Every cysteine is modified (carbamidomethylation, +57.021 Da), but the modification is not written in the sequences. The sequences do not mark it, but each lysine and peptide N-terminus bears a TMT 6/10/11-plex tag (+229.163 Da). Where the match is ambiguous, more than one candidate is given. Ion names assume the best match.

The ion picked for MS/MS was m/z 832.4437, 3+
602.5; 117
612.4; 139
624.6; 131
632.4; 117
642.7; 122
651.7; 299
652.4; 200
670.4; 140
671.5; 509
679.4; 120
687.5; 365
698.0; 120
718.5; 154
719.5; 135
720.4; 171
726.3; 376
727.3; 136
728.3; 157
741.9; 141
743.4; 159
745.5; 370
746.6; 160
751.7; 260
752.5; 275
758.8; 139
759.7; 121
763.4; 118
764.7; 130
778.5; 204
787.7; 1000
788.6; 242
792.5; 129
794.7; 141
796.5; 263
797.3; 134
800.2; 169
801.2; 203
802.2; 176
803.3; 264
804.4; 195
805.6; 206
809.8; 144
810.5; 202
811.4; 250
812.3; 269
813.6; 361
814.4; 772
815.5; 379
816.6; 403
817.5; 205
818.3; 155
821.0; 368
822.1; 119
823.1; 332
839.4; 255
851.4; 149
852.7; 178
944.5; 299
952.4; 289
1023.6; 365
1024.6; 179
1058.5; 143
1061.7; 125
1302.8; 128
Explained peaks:
612.4 y5
726.3 y6
839.4 y7
952.4 y8
1023.6 y9
632.4 b3
745.5 b4
816.6 b5
944.5 b6
1302.8 b10
671.5 b11-H2O 2+
727.3 y6 M+1
746.6 b4 M+1
817.5 b5 M+1
1024.6 y9 M+1
Best candidate: CELLAQLSGTGLAILNADNHR (prob. 99%)
PTMs: only the fixed ones | Molecular formula: C103[13C]4H180N31[15N]O34S | Calculated monoisotopic mass: 2494.3165 Da | Mass error: -2.9 ppm | Share of listed intensity explained: 27% | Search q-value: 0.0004 | Order not fixed by the main ion series: C1-L3, L7-T10, G11-L12, A17-R21

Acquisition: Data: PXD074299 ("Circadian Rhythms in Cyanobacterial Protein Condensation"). organism=Synechococcus elongatus PCC 7942 = FACHB-805. Experimental condition: strain: PCC 7942; time: dawn; extract: soluble supernatant fraction. The peptides result from digestion with trypsin. Instrument = Orbitrap Fusion Lumos; fragmentation = CID. The fragment scans are low resolution (about ±0.5 m/z).